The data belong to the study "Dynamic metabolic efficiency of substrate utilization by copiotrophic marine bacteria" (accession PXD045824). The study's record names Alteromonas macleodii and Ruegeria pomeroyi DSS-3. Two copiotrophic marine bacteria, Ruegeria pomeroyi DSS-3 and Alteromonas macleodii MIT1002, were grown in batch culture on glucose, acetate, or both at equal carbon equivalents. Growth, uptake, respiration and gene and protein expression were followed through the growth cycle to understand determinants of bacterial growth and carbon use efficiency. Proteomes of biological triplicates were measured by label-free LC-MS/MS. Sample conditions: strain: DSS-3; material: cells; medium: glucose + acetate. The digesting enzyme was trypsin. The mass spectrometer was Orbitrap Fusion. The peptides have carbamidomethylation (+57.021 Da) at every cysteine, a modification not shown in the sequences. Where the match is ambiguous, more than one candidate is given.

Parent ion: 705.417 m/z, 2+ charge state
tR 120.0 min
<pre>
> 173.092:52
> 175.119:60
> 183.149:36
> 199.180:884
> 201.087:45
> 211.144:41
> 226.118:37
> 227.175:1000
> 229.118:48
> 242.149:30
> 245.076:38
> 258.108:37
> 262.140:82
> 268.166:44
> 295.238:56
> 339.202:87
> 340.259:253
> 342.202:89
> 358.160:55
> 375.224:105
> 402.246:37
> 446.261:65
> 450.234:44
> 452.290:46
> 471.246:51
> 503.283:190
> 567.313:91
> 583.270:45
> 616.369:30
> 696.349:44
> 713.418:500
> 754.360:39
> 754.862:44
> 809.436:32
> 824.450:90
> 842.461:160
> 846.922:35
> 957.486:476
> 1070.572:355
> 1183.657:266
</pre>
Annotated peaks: y2 262.14, y3 375.22, y4 446.26, y5 503.28, y6 616.37, y7 713.42, y8 842.46, y9 957.49, y10 1070.57, y11 1183.66, b2 227.18, b3 340.26, y8-18 824.45, a2 199.18, PL-28 internal 183.15, PL internal 211.14, LD internal 229.12, LGA internal 242.15, DE internal 245.08, PLG internal 268.17, PLGA internal 339.20, LLD internal 342.20, LDE internal 358.16, PLGAL internal 452.29, LLDE internal 471.25, PLGALD internal 567.31
Possible identities:
1) LLLLDEPLGALDK | confident, 99%
Modified residues: none; Calculated mass: 1408.8177 Da; Backbone bonds with an ion: 10 of 12; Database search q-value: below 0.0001; Neutral mass: 1408.819 Da; Order not shown by the fragments: D12-K13